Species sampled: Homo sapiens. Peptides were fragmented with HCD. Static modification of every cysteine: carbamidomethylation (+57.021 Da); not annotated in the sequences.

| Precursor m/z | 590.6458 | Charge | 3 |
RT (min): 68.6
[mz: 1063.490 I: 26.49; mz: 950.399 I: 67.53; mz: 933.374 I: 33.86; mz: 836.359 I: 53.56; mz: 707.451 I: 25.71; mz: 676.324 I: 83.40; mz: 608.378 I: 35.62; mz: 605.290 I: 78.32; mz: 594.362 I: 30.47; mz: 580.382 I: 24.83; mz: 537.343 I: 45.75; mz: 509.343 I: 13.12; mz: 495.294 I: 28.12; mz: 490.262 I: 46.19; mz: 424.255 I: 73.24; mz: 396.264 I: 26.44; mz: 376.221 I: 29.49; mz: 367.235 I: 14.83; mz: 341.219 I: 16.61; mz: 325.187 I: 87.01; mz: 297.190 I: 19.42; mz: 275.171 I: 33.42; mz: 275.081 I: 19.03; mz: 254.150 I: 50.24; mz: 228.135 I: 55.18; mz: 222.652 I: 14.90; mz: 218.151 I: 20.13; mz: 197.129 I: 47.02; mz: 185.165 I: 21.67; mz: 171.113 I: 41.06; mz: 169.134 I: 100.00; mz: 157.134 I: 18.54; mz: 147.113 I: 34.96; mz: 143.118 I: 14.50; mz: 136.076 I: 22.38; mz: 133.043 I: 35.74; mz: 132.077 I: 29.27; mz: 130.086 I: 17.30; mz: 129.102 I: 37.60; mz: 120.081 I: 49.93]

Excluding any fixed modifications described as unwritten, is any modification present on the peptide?
No, none.

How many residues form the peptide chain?
The peptide is 18 residues long.

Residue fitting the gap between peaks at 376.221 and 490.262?
gap=114.041; residue=asparagine (N); residue mass=114.043

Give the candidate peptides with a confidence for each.
LGLPVGAVINCADNTGAK, confident

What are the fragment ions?
147.113 = y1 +K, 218.151 = y2 +A, 275.171 = y3 +G, 376.221 = y4 +T, 490.262 = y5 +N, 605.290 = y6 +D, 676.324 = y7 +A, 836.359 = y8 +C, 950.399 = y9 +N, 1063.490 = y10 +I, 171.113 = b2 +LG, 537.343 = b6, 608.378 = b7 +A, 707.451 = b8 +V, 129.102 = y1-H2O, 130.086 = y1-NH3, 933.374 = y9-NH3, 143.118 = a2, 509.343 = a6, 580.382 = a7, 169.134 = int. PV-CO, 197.129 = int. PV, 228.135 = int. IN, 254.150 = int. PVG, 275.081 = int. NC, 325.187 = int. PVGA, 341.219 = int. GAVI, 367.235 = int. GLPV, 424.255 = int. PVGAV, 133.043 = imm C(cam)

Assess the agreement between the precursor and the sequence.
m/z (calc) = 590.6453; error = +0.8 ppm.

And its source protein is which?
Large ribosomal subunit protein uL14 (RPL23, P62829), residues 18 to 35.